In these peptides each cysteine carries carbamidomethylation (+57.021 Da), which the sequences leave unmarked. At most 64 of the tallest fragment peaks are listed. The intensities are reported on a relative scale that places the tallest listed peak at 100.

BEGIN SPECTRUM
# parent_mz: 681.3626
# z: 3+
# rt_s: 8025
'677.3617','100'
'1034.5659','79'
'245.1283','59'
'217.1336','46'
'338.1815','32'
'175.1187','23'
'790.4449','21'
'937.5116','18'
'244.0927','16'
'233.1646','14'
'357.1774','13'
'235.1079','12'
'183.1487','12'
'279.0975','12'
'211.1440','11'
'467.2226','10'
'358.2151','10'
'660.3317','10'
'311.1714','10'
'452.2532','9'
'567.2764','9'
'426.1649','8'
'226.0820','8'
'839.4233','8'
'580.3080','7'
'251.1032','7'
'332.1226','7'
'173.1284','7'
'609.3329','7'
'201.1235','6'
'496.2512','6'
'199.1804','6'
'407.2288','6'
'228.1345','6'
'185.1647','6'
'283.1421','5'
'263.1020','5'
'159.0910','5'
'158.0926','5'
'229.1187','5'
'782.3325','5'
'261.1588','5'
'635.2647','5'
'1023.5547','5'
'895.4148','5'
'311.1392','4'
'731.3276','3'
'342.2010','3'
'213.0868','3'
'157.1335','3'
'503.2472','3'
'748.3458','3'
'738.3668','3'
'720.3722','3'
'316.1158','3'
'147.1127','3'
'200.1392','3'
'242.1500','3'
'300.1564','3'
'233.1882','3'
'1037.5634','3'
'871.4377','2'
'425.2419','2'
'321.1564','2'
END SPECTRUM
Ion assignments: 158.0926 = y1-17, 175.1187 = y1, 183.1487 = internal-IP-28, 200.1392 = internal-NL-28, 201.1235 = internal-ID-28, 211.1440 = internal-IP, 217.1336 = internal-PF-28, 226.0820 = b2-18, 228.1345 = internal-NL, 229.1187 = internal-ID, 233.1646 = internal-FI-28, 244.0927 = b2, 245.1283 = internal-PF, 251.1032 = internal-DY-28, 261.1588 = internal-FI, 279.0975 = internal-DY, 283.1421 = internal-YF-28, 311.1392 = internal-YF, 321.1564 = y2-17, 338.1815 = y2, 342.2010 = internal-LID, 357.1774 = b3, 358.2151 = internal-FIP, 426.1649 = internal-DYF, 452.2532 = b4-18, 467.2226 = y3, 503.2472 = internal-PLEY, 567.2764 = b5-18, 580.3080 = y4, 660.3317 = y5-17, 677.3617 = y5, 731.3276 = b6-17, 748.3458 = b6, 790.4449 = y6, 895.4148 = b7, 937.5116 = y7, 1034.5659 = y8
Top candidate: ENLIDYFIPFLPLEYR - very strong, 99%
Modified residues: none; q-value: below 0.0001; From protein: Torsin-3A (TOR3A, Q9H497); Residues: 326-341; Stretches of unproven order: E1-N2, I4-Y6

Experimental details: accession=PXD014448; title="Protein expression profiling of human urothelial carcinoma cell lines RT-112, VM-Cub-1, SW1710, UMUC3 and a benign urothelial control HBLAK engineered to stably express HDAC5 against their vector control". The sample material stems from Homo sapiens. Enzyme: trypsin. How were the spectra acquired? On Q Exactive, using HCD.